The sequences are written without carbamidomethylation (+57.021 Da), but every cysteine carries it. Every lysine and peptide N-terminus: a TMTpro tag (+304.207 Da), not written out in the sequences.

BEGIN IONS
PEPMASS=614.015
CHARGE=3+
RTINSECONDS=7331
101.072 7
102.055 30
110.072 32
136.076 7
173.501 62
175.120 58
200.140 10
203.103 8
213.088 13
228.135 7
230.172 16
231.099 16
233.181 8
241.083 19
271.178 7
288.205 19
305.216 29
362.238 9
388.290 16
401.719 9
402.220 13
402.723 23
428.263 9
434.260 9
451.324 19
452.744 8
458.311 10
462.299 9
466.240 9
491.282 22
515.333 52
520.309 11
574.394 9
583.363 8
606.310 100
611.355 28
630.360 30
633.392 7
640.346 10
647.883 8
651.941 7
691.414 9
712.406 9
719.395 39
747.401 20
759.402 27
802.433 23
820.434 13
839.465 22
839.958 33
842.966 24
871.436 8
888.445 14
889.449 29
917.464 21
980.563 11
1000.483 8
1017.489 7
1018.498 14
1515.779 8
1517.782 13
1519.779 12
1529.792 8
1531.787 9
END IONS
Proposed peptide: EGQQILQQPLPER
Confidence: medium, 80%
Lower-ranked matches: anything else (very low, 20%)
Measured neutral mass: 1839.023 Da
Fragment matches:
mz,ion
101.072,imm. Q
102.055,imm. E
175.120,y1
305.216,intact tag
434.260,b1
491.282,b2
611.355,y5
747.401,b4
980.563,y8

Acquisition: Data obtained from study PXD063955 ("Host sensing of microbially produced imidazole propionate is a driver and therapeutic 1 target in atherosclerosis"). The sample analysed here came from Mus musculus. Enzymatic digestion was performed using trypsin. Data were collected with HCD fragmentation on Orbitrap Fusion.